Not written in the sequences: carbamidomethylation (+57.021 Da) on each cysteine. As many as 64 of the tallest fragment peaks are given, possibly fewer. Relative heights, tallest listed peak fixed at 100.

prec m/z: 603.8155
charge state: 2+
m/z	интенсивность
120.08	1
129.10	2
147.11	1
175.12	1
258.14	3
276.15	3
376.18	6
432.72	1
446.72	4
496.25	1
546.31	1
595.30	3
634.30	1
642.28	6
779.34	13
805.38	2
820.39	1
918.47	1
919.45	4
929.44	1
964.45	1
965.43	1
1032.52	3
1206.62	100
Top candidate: FLRDESGLNR
Confidence: highly likely
Other possibilities: none
Mods: none
Chemical formula: C51H83N17O17
Monoisotopic mass: 1205.6153 Da
Precursor error: +1.0 ppm
Matched intensity: 70%
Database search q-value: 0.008
Order taken from the database: F1-E5, S6-G7
Assignments:
ion	m/z
imm F	120.08
y1	175.12
y5	546.31
parent-NH3++	595.30
b7	805.38
b8	918.47
y8-NH3	929.44
b9	1032.52
parent	1206.62

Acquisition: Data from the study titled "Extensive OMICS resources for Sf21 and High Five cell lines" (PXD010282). Organisms in this study: Spodoptera frugiperda and Trichoplusia ni. Experimental condition: strain: High Five; material: cells; extract: tryptic peptides, high pH reversed-phase prefractionated; method: MaxQuant Andromeda peak list, HCD FTMS. Peptides were generated by digestion with trypsin. Processing: isotope clusters collapsed and converted to charge 1; other peaks left as measured.